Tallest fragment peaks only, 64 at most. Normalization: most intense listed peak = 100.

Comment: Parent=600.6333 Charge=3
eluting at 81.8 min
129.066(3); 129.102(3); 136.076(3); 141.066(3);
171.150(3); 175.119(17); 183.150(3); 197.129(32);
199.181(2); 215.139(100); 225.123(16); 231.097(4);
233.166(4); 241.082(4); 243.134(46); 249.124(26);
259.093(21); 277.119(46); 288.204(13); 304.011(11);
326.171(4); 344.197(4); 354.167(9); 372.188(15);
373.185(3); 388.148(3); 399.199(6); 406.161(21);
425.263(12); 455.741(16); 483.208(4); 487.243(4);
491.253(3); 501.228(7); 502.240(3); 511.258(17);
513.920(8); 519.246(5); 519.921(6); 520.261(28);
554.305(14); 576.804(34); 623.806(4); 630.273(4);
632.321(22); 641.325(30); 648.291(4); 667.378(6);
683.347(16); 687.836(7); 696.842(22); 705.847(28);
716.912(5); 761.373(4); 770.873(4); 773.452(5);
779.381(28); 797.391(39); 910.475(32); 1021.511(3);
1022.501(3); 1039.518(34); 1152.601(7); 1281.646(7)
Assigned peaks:
ion	m/z
y1	175.119
y2	288.204
y3	425.263
y4	554.305
y5	683.347
y6	797.391
y6++	399.199
y7	910.475
y7++	455.741
y8	1039.518
y8++	520.261
y9	1152.601
y9++	576.804
y10	1281.646
y10++	641.325
y11++	705.847
y12++	779.381
y12+++	519.921
b2	243.134
b4	519.246
b5	648.291
b6	761.373
y8-H2O	1021.511
y8-H2O++	511.258
y10-H2O++	632.321
y11-H2O++	696.842
y12-NH3++	770.873
b2-H2O	225.123
b3-H2O	372.188
b5-H2O	630.273
a2	215.139
a4	491.253
int EE-CO	231.097
int EE-H2O	241.082
int FE-CO	249.124
int EE	259.093
int FE	277.119
int FEE-H2O	388.148
int FEE	406.161
Plausible peptides:
1. ELFEEIELNEEHLR	confident
PTMs: none; Chemical formula: C79H122N20O28; Theoretical neutral mass: 1798.8737 Da; Precursor mass error: +2.4 ppm; Explained intensity: 84%; Backbone bonds with an ion: 12 of 13; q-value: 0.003; Observed mass: 1798.878 Da; Residues the ladder does not order: E1-L2

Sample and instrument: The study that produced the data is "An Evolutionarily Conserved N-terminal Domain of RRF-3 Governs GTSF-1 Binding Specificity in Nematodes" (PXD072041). Species listed for the study: Caenorhabditis briggsae and Pristionchus pacificus. Protein digestion was performed with trypsin. These are HCD spectra acquired on Q Exactive Plus.